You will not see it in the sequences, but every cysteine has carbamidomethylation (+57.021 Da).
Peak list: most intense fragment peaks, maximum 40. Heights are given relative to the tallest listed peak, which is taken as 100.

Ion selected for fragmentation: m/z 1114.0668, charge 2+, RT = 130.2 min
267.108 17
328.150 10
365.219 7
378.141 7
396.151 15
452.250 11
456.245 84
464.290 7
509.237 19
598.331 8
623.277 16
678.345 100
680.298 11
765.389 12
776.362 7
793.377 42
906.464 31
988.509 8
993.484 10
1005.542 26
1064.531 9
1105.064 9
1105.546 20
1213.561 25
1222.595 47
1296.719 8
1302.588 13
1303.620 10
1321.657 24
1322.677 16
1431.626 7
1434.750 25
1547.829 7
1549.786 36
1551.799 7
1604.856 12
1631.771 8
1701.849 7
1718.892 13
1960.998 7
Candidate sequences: {"HEEINGLLVGTASLDPESFAK": "high"}
Mods: none | Chemical formula: C98H155N25O34 | Theoretical neutral mass: 2226.1168 Da | Mass error: +1.0 ppm | Bonds covered: 15 of 20 | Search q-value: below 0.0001 | Residues whose order the peaks leave open: H1-E2, G10-T11, P16-E17, F19-K21
Identified fragments:
267.108 17 b(2)
328.150 10 none
365.219 7 y(3)
378.141 7 b(3)-H2O
396.151 15 b(3)
452.250 11 y(4)
456.245 84 none
464.290 7 none
509.237 19 b(4)
598.331 8 none
623.277 16 b(5)
678.345 100 y(6)
680.298 11 b(6)
765.389 12 a(7)
776.362 7 b(7)-NH3
793.377 42 b(7)
906.464 31 b(8)
988.509 8 b(9)-NH3
993.484 10 y(9)
1005.542 26 b(9)
1064.531 9 y(10)
1105.064 9 precursor-H2O 2+
1105.546 20 precursor-NH3 2+
1213.561 25 none
1222.595 47 y(12)
1296.719 8 none
1302.588 13 none
1303.620 10 none
1321.657 24 b(13)
1322.677 16 none
1431.626 7 none
1434.750 25 b(14)
1547.829 7 y(15)
1549.786 36 b(15)
1551.799 7 none
1604.856 12 y(16)
1631.771 8 none
1701.849 7 y(17)-NH3
1718.892 13 y(17)
1960.998 7 y(19)

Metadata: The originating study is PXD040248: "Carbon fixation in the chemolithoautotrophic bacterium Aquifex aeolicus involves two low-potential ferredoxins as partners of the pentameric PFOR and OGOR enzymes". Sample species: Aquifex aeolicus. Conditions of this sample: strain: VF5; material: cells; medium: SME mineral medium with thiosulfate under H2/CO2; time: late exponential phase; extract: total protein extract (5% SDS), S-Trap digestion. Enzyme: trypsin. Run on Q Exactive, fragmented with HCD.